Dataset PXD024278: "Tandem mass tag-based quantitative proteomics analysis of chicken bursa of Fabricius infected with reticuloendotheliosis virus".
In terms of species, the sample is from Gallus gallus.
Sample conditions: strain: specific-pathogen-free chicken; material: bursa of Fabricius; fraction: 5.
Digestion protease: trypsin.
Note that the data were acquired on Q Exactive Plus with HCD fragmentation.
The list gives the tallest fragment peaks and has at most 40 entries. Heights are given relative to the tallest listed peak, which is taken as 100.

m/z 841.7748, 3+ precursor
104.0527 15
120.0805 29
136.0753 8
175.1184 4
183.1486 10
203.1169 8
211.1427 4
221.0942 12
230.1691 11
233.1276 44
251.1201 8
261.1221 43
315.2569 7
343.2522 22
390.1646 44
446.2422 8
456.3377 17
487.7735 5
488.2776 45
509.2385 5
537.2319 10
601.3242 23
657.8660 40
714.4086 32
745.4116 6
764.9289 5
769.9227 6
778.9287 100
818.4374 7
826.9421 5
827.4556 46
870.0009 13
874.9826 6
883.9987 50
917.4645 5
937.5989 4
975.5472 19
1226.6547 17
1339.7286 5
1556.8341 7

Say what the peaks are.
[(104.0527, "Imm-M"), (120.0805, "Imm-F"), (136.0753, "Imm-Y"), (183.1486, "PI-28 internal"), (211.1427, "PI internal"), (221.0942, "y(2)"), (230.1691, "intact tag"), (233.1276, "PY-28 internal"), (261.1221, "PY internal"), (390.1646, "PYE internal"), (446.2422, "b(2)"), (488.2776, "b(5)^2"), (537.2319, "PYEF internal"), (601.3242, "b(7)^2"), (657.8660, "b(8)^2"), (714.4086, "b(9)^2"), (769.9227, "b(10)-18^2"), (778.9287, "b(10)^2"), (827.4556, "b(11)^2"), (883.9987, "b(12)^2"), (975.5472, "b(5)")]

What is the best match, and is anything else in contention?
[+229.1629]-TN[+0.9840]GK[+229.1629]DPELLEPIPYEFMA
Estimated confidence: 0.98
Not ruled out: none

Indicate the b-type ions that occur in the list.
b2, b5, b7, b8, b9, b10, b11 and b12.

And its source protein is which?
Large ribosomal subunit protein eL21 (RPL21, R4GIQ2), residues 143 to 160.

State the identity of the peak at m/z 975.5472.
The peak at m/z 975.5472 is the ion b(5), which here means the first 5 residues (TNGKD), charge 1+.

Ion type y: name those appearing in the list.
y2.